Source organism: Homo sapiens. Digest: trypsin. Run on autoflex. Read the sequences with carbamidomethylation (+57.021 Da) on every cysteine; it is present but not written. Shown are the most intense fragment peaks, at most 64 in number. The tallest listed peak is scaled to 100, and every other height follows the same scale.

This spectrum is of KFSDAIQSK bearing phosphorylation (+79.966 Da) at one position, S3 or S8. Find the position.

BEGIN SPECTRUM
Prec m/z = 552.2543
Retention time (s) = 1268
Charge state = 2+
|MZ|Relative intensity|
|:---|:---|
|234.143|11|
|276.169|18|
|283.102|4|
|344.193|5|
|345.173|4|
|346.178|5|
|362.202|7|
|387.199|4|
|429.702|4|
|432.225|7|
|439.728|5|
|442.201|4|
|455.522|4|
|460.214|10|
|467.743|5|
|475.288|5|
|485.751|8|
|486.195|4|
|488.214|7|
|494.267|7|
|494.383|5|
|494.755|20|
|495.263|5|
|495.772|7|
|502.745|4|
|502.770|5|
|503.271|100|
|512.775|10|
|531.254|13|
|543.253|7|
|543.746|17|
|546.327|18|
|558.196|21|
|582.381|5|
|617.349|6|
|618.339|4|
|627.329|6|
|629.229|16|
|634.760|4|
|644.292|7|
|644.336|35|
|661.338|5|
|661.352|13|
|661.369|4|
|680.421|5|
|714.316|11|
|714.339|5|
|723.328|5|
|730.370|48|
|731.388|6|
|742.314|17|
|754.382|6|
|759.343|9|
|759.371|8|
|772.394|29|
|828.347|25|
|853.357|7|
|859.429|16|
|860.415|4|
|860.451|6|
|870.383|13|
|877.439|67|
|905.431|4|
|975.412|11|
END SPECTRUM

Placement on S3 fits y5 at 546.327, b4 at 558.196 and b6 at 742.314; placement on S8 does not. The position is S3, as in KFS(ph)DAIQSK.

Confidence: firm
Marked peaks: y2 (234.143), b2 (276.169), y3-H2O (344.193), y3-NH3 (345.173), y3 (362.202), b4-H3PO4 (460.214), y4 (475.288), y8++ (488.214), precursor-H3PO4++ (503.271), b5-H3PO4 (531.254), precursor-H2O++ (543.253), precursor-NH3++ (543.746), y5 (546.327), b4 (558.196), b5 (629.229), b6-H3PO4 (644.336), y6 (661.352), a6 (714.316), y7-H3PO4 (730.370), b6 (742.314), b7-H3PO4 (772.394), y7 (828.347), b7-NH3 (853.357), b8-H3PO4 (859.429), b7 (870.383), y8-H3PO4 (877.439), y8 (975.412)